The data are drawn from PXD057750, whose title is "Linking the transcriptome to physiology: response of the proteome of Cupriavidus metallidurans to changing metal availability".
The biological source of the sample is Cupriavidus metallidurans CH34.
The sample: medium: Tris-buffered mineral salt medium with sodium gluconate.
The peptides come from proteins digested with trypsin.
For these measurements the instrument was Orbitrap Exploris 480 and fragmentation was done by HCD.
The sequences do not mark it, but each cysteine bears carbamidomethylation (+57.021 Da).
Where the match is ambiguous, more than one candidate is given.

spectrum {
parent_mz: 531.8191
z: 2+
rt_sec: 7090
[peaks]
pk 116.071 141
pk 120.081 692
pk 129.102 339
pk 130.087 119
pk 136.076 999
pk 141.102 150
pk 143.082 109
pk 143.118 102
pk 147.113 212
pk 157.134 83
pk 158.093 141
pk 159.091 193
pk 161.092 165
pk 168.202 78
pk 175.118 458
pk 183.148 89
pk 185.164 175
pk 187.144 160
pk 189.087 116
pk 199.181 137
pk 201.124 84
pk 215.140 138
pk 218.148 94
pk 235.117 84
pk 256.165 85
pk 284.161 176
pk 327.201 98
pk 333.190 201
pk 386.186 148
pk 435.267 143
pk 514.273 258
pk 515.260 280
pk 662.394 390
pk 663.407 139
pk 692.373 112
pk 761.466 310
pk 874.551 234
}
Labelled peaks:
imm F 120.081
y1-17 158.093
a2 161.092
y1 175.118
b2 189.087
b3-18 284.161
int. LVN 327.201
y3 435.267
y5 662.394
y6 761.466
y7 874.551
Peptide: STLVNILFR 99%
Mass error: +0.3 ppm
Intensity explained: 38%
Bond coverage: 5 of 8
From protein: Rad50/SbcC-type AAA domain-containing protein (Rmet_2830, Q1LJH3)
Position in protein: 47-55
Organism: Cupriavidus metallidurans
Order not fixed by the main ion series: S1-T2, N5-I6, L7-F8